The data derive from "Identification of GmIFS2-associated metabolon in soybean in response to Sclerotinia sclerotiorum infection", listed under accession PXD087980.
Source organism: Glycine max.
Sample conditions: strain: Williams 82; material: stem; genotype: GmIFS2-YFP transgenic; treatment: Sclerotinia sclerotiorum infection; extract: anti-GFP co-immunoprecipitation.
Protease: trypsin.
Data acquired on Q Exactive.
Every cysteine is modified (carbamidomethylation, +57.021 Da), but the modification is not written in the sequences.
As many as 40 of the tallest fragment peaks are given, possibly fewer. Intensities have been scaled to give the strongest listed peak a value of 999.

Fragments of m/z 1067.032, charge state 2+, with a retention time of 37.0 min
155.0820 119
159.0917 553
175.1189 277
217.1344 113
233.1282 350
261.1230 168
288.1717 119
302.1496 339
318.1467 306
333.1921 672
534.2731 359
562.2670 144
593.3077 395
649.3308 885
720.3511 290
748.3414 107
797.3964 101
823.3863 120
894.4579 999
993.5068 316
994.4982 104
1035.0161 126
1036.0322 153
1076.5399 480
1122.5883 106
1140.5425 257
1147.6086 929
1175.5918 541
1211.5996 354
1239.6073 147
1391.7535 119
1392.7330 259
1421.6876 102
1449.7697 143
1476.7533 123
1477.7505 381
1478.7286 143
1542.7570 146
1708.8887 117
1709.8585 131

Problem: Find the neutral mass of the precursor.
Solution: Take the m/z, subtract 1.00728, multiply what remains by 2, and you get 2132.049 Da.

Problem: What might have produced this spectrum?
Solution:
1. RLTYDSSVAM(+15.99)VPFGPYWK (firm)

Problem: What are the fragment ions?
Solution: 155.0820 is internal-GP, 159.0917 is W immonium, 233.1282 is internal-PY-CO, 261.1230 is internal-PY, 302.1496 is internal-PFG, 318.1467 is internal-VAM(+15.99), 333.1921 is y2, 562.2670 is b10-NH3(2+), 593.3077 is y4, 649.3308 is b5, 748.3414 is internal-PFGPYW, 797.3964 is y6, 823.3863 is b7, 894.4579 is y7, 993.5068 is b9, 1076.5399 is b10-CH4SO, 1140.5425 is b10, 1211.5996 is y10, 1239.6073 is b11, 1476.7533 is b14-CH4SO

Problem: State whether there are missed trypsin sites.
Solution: The enzyme failed to cut after R1, giving a count of 1.

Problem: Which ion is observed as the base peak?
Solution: The ion y7 gives the peak at m/z 894.4579; it corresponds to the last 7 residues (PFGPYWK), charge 1+.

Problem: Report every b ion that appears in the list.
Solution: b5, b7, b9, b10 and b11.